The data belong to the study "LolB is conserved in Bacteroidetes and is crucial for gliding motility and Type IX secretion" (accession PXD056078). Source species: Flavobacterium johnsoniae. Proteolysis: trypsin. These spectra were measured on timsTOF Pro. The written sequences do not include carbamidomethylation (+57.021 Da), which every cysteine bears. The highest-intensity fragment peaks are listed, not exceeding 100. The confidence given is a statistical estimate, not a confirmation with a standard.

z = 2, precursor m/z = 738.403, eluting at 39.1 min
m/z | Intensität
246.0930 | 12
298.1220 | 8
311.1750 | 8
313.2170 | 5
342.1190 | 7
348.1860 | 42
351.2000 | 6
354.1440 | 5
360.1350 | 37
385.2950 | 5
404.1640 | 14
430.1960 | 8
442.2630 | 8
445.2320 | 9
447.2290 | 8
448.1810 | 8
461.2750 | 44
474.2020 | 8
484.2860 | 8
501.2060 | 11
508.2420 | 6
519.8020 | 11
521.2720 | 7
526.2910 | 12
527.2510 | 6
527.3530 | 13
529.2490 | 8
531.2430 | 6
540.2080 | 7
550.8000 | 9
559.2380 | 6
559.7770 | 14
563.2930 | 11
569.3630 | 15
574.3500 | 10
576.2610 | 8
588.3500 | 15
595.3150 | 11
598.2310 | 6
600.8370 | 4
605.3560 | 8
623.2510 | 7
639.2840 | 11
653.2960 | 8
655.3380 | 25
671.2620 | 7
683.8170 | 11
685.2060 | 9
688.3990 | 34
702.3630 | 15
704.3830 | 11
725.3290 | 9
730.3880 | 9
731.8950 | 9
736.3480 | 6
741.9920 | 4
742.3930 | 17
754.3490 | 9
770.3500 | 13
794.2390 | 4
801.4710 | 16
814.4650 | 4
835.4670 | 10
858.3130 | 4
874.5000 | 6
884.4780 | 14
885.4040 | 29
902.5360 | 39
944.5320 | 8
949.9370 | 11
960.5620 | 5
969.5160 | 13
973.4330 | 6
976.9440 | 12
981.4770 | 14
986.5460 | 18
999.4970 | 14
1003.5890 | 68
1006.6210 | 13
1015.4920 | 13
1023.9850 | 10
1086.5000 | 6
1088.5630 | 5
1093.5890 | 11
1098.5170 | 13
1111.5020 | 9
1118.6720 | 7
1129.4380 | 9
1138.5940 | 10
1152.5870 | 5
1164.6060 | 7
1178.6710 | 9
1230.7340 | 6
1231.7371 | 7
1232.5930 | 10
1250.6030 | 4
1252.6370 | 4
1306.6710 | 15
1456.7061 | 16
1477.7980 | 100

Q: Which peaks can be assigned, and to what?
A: 348.1860: y3 +NSK; 461.2750: y4 +I; 574.3500: y5 +I; 688.3990: y6 +N; 801.4710: y7 +L; 902.5360: y8 +T; 1003.5890: y9 +T; 246.0930: b2 +MN; 360.1350: b3 +N; 986.5460: y9-NH3; 342.1190: b3-H2O; 885.4040: b8-NH3

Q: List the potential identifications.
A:
* MNNLTTLNIINSK	almost certain, 99%